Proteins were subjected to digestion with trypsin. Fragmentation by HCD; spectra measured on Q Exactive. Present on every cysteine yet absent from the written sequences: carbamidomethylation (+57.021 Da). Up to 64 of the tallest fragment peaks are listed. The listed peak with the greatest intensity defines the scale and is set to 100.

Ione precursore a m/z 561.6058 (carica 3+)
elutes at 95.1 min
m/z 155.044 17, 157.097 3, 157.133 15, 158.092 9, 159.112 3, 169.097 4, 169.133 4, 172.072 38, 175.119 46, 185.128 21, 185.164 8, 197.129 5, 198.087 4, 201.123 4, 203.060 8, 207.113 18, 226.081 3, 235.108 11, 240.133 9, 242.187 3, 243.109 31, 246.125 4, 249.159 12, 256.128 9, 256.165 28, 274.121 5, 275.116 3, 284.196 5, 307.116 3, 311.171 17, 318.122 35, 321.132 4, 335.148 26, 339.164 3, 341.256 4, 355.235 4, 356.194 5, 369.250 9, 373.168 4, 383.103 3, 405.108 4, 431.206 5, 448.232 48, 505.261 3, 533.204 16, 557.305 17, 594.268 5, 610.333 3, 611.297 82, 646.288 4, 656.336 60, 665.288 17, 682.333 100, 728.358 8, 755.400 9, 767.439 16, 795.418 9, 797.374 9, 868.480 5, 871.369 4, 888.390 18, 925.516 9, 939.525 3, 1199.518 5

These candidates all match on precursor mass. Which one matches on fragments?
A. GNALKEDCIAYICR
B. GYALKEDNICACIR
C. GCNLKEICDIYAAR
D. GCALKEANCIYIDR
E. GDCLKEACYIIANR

GNALKEDCIAYICR, labeled A.

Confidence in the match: confident, 99%
Interpreted peaks: y1 +R = 175.12 | y2 +C = 335.15 | y3 +I = 448.23 | y4 +Y = 611.30 | y5 +A = 682.33 | y6 +I = 795.42 | y9 +EDC = 1199.52 | b2 +GN = 172.07 | b3 +A = 243.11 | b4 +L = 356.19 | b7 +KED = 728.36 | b8 +C = 888.39 | y1-17 = 158.09 | y2-17 = 318.12 | y3-17 = 431.21 | y4-17 = 594.27 | b2-17 = 155.04 | b3-17 = 226.08 | b4-17 = 339.16 | b8-17 = 871.37 | int(AL-28) = 157.13 | int(AL) = 185.13 | int(AY-28) = 207.11 | int(AY) = 235.11 | int(LK) = 242.19 | int(CI-28) = 246.13 | int(CI) = 274.12 | int(EDC) = 405.11 | int(KEDC) = 533.20